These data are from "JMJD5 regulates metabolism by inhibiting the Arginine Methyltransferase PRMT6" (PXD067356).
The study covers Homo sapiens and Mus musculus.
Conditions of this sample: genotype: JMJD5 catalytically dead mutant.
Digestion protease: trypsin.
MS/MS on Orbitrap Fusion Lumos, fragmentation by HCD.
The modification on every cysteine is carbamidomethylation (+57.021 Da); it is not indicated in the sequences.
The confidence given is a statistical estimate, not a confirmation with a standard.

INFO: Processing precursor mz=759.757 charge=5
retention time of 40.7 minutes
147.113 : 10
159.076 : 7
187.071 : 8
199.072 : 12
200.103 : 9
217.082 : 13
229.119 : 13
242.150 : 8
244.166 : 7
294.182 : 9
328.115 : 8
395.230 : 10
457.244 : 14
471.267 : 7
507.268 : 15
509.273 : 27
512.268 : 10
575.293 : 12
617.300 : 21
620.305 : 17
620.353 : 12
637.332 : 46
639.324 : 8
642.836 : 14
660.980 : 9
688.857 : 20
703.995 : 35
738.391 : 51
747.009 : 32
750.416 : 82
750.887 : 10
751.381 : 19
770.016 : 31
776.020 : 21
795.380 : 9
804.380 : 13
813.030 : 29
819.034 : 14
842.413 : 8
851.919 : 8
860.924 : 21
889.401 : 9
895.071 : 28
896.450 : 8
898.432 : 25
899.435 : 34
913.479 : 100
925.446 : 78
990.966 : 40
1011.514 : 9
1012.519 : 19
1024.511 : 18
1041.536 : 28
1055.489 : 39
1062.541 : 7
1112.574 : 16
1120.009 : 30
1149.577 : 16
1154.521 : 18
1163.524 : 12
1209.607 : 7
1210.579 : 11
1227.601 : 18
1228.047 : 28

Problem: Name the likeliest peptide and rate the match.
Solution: YPLGHEVNHSRETSIEMEESELDAQYLQNTFK, near certain, 99%

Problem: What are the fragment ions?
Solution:
147.113,y1
159.076,internal DA-CO
187.071,internal DA
199.072,internal ES-H2O
200.103,internal AQ
217.082,internal ES
229.119,internal EV
242.150,internal LQ
294.182,y2
395.230,y3
457.244,y7(2+)
509.273,y4
512.268,y8-H2O(2+)
617.300,b16(3+)
620.305,y5-NH3
637.332,y5
660.980,b17(3+)
703.995,b18(3+)
747.009,b19(3+)
750.416,y6
776.020,b20(3+)
795.380,b14-H2O(2+)
804.380,b14(2+)
819.034,b21(3+)
851.919,b15-H2O(2+)
860.924,b15(2+)
895.071,b23(3+)
896.450,y7-NH3
913.479,y7
925.446,b16(2+)
990.966,b17(2+)
1024.511,y8-NH3
1041.536,y8
1055.489,b18(2+)
1112.574,y9
1120.009,b19(2+)
1154.521,b20-H2O(2+)
1163.524,b20(2+)
1210.579,y10-NH3
1227.601,y10
1228.047,b21(2+)

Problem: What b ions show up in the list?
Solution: b14, b15, b16, b17, b18, b19, b20, b21 and b23.

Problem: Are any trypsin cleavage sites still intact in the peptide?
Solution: No cut occurred after R11, so the count is 1.

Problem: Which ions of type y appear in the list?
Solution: y1, y2, y3, y4, y5, y6, y7, y8, y9 and y10.